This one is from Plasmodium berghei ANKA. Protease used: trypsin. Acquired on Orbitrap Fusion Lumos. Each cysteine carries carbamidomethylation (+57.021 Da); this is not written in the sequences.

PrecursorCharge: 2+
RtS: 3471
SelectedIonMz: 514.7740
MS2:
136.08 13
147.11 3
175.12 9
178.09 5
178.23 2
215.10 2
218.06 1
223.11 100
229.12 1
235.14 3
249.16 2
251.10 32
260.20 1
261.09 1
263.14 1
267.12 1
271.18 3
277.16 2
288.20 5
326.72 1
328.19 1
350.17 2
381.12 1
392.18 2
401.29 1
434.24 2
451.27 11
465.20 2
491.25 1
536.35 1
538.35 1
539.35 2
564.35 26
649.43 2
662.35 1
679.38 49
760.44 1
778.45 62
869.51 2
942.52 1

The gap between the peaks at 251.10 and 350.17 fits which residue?
The gap is 99.07, which matches valine (V), residue mass 99.07.

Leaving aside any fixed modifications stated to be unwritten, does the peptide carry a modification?
Nope.

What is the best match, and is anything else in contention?
* SYVDLYLR (high)

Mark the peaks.
Imm-Y at 136.08, y1 at 175.12, int VD at 215.10, a2 at 223.11, int DL at 229.12, int YV-CO at 235.14, int LY-CO at 249.16, b2 at 251.10, int YV at 263.14, y2-NH3 at 271.18, int LY at 277.16, y2 at 288.20, int VDL at 328.19, b3 at 350.17, int DLY at 392.18, y3-NH3 at 434.24, y3 at 451.27, b4 at 465.20, int YVDL at 491.25, y4 at 564.35, y5-NH3 at 662.35, y5 at 679.38, y6-H2O at 760.44, y6 at 778.45
Likely interfering peptide: CGYIYLIK [z=2] - y1 at 147.11, b2 at 218.06, y2 at 260.20, b3 at 381.12, y4 at 536.35, y5 at 649.43, y7 at 869.51